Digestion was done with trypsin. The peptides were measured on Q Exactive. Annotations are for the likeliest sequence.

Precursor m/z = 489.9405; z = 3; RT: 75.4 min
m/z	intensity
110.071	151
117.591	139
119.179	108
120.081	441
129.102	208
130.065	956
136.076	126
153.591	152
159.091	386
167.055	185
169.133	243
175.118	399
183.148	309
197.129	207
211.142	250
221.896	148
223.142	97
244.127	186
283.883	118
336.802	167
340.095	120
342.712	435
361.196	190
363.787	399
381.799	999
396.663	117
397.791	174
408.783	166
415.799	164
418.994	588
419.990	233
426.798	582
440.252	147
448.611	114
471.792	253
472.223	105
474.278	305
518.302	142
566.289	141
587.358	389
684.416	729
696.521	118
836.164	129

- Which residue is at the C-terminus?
  Arginine (R).

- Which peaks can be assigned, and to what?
    159.09 imm. W
  175.12 y1
  244.13 b2
  342.71 y5(2+)
  361.20 y2
  440.25 b4
  474.28 y3
  587.36 y4
  684.42 y5

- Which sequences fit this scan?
  1) KDPVWSAPLLWR, probability 99%

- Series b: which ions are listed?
  b2 and b4.